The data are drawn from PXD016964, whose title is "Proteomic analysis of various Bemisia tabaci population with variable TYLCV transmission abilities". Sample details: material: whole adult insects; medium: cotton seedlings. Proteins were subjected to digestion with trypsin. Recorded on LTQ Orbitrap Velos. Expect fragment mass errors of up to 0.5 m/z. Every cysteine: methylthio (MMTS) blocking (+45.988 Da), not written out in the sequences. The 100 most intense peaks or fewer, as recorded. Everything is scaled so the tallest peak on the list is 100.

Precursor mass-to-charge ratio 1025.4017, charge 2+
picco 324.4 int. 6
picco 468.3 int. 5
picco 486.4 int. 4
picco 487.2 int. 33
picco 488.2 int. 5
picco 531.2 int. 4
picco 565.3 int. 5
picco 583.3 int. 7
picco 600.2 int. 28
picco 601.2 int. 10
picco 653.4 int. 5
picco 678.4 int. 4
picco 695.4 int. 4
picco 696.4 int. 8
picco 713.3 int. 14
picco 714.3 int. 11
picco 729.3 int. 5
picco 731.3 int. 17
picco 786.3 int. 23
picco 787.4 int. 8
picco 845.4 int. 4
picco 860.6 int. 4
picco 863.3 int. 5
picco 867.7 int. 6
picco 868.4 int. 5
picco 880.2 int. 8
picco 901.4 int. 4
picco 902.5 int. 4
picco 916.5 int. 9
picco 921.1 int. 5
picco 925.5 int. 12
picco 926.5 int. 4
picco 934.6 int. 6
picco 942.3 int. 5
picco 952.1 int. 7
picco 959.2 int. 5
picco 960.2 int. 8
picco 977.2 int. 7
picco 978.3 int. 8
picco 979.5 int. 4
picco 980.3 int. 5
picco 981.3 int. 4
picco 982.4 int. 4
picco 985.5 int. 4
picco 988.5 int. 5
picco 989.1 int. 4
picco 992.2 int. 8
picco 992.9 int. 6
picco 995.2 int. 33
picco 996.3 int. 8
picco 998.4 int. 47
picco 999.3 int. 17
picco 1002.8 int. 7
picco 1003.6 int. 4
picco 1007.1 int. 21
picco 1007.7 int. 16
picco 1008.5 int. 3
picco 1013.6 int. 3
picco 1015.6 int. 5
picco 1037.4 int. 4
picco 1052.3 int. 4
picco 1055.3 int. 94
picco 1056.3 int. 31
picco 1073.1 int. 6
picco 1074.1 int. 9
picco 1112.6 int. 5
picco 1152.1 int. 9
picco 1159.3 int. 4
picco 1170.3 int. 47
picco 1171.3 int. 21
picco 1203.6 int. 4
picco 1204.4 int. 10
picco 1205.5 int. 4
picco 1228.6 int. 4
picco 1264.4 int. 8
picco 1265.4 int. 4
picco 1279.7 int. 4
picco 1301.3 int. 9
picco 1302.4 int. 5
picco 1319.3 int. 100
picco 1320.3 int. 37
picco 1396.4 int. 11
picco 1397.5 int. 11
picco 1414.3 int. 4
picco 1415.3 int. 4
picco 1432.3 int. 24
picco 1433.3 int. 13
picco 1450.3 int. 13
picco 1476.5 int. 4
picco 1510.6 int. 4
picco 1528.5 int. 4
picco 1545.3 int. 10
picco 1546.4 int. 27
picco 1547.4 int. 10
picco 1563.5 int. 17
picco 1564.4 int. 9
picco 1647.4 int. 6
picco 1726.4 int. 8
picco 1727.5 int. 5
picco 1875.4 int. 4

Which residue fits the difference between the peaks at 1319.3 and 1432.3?
Between the peaks lies a gap of 113.0, matching leucine or isoleucine (L/I), for which the residue mass is 113.1.

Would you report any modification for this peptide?
No, none to report.

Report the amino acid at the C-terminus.
Arginine, symbol R.

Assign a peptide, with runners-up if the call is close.
SLDSTNLCDGPDGEIYCR
Reliability: high

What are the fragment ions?
487.2	y3
488.2	y3 isotope
600.2	y4 or b6-H2O
713.3	b7-H2O
729.3	y5
731.3	b7
786.3	y6
787.4	y6 isotope
863.3	b8-NH3
867.7	y15^2
880.2	b8
901.4	y7
916.5	y16-H2O^2
925.5	y16^2
977.2	b9-H2O
978.3	b9-NH3
979.5	b9-NH3 isotope
980.3	y8-H2O
995.2	b9
996.3	b9 isotope
998.4	y8
999.3	y8 isotope
1037.4	y9-H2O
1052.3	b10
1055.3	y9
1056.3	y9 isotope
1170.3	y10
1171.3	y10 isotope
1264.4	b12
1265.4	b12 isotope
1301.3	y11-H2O
1319.3	y11
1320.3	y11 isotope
1414.3	y12-H2O
1432.3	y12
1450.3	b14
1528.5	y13-H2O
1545.3	b15-H2O
1546.4	y13
1547.4	y13 isotope
1563.5	b15
1564.4	b15 isotope
1647.4	y14
1726.4	b16
1727.5	b16 isotope
1875.4	b17

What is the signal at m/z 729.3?
The peak at m/z 729.3 is the ion y5, which here means the last 5 residues (EIYCR), charge 1+.

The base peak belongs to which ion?
The ion observed at m/z 1319.3 is y11. It represents the last 11 residues (CDGPDGEIYCR), charge 1+.

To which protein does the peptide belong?
LIM zinc-binding domain-containing protein (BEMITA_LOCUS5201, A0A9P0A7V1), residues 452 to 469.

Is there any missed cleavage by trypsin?
Missed sites: 0.